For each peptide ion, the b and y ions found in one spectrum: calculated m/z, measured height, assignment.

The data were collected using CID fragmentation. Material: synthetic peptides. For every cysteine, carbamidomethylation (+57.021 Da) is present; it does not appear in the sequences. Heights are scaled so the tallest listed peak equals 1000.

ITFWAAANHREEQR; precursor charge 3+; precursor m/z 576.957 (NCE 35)
	175.12;32 y1+
	215.14;80 b2+
	281.14;13 y4++
	303.18;62 y2+
	359.19;58 y5++
	432.22;25 y3+
	484.74;127 y7++
	506.75;34 b9++
	520.26;194 y8++
	548.29;62 b4+
	555.77;364 y9++
	561.26;97 y4+
	584.80;13 b10++
	591.29;495 y10++
	619.32;29 b5+
	649.33;27 b11++
	684.33;451 y11++
	690.36;51 b6+
	713.85;53 b12++
	717.36;29 y5+
	757.87;1000 y12++
	761.40;35 b7+
	777.88;30 b13++
	808.39;259 y13++
	875.44;14 b8+
	968.47;19 y7+
	1012.50;3 b9+
	1039.50;5 y8+

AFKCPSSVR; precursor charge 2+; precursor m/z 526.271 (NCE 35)
	175.12;20 y1+
	219.11;23 b2+
	254.12;5 b4++
	273.16;2 y5++
	274.19;14 y2+
	346.17;3 b6++
	347.21;71 b3+
	353.17;21 y6++
	361.22;9 y3+
	417.22;688 y7++
	439.22;9 b8++
	448.25;22 y4+
	490.75;137 y8++
	507.24;510 b4+
	545.30;858 y5+
	604.29;7 b5+
	691.32;5 b6+
	705.33;1000 y6+
	778.36;14 b7+
	833.43;175 y7+
	877.42;24 b8+
	980.50;1 y8+

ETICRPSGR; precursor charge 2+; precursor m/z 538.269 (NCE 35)
	175.12;37 y1+
	208.62;2 y4++
	231.10;24 b2+
	232.14;18 y2+
	286.67;23 y5++
	319.17;11 y3+
	344.18;9 b3+
	366.68;39 y6++
	379.19;2 b6++
	416.23;555 y4+
	422.70;2 b7++
	423.22;51 y7++
	473.75;1000 y8++
	504.21;9 b4+
	572.33;16 y5+
	660.31;153 b5+
	732.36;19 y6+
	757.37;4 b6+
	844.40;14 b7+
	845.44;16 y7+
	901.42;103 b8+
	946.49;1 y8+

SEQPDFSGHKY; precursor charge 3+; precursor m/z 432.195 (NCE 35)
	182.08;17 y1+
	217.08;386 b2+
	224.12;1 y3++
	252.63;4 y4++
	296.15;23 y5++
	310.18;28 y2+
	345.14;103 b3+
	369.68;265 y6++
	442.19;1 b4+
	447.24;6 y3+
	475.72;865 y8++
	493.20;4 b9++
	504.26;29 y4+
	539.75;1000 y9++
	557.22;70 b5+
	557.25;70 b10++
	591.29;23 y5+
	604.27;59 y10++
	704.29;6 b6+
	738.36;16 y6+
	853.38;3 y7+
	950.44;3 y8+

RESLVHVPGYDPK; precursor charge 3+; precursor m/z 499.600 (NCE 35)
	147.11;7 y1+
	180.10;1 y3++
	187.10;2 b3++
	244.17;224 y2+
	286.15;3 b2+
	290.14;1 y5++
	293.17;1 b5++
	338.67;8 y6++
	359.19;10 y3+
	361.70;128 b6++
	373.18;17 b3+
	388.20;4 y7++
	411.24;196 b7++
	456.73;14 y8++
	459.76;8 b8++
	486.27;5 b4+
	488.27;106 b9++
	506.27;1 y9++
	522.26;1 y4+
	562.81;18 y10++
	569.80;5 b10++
	579.28;6 y5+
	585.34;81 b5+
	606.32;4 y11++
	627.32;1000 b11++
	670.85;5 y12++
	676.33;127 y6+
	722.39;15 b6+
	775.40;7 y7+
	821.46;48 b7+
	912.46;1 y8+
	1124.61;1 y10+

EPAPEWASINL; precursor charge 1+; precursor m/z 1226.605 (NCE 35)
	359.23;3 y3+
	395.19;121 b4+
	446.26;8 y4+
	517.30;24 y5+
	524.24;34 b5+
	703.38;228 y6+
	710.31;170 b6+
	781.35;465 b7+
	832.42;452 y7+
	868.38;129 b8+
	929.47;961 y8+
	981.47;1000 b9+
	1000.51;246 y9+
	1095.51;339 b10+
	1097.56;44 y10+

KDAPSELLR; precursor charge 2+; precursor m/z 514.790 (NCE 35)
	175.12;30 y1+
	244.13;98 b2+
	250.13;1 b5++
	288.20;21 y2+
	309.18;1 y5++
	315.17;144 b3+
	357.71;64 y6++
	371.19;1 b7++
	393.23;50 y7++
	401.29;95 y3+
	412.22;5 b4+
	427.73;4 b8++
	499.25;3 b5+
	530.33;21 y4+
	617.36;71 y5+
	628.29;44 b6+
	714.41;785 y6+
	741.38;20 b7+
	785.45;667 y7+
	854.46;67 b8+
	900.48;1000 y8+

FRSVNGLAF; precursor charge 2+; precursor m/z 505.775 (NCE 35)
	166.09;475 y1+
	237.12;453 y2+
	304.18;54 b2+
	331.17;1 b6++
	350.21;25 y3+
	387.72;80 b7++
	391.21;14 b3+
	407.23;43 y4+
	423.24;775 b8++
	432.24;17 y8++
	490.28;76 b4+
	521.27;23 y5+
	604.32;62 b5+
	620.34;7 y6+
	661.34;29 b6+
	707.37;56 y7+
	774.43;821 b7+
	845.46;1000 b8+
	863.47;9 y8+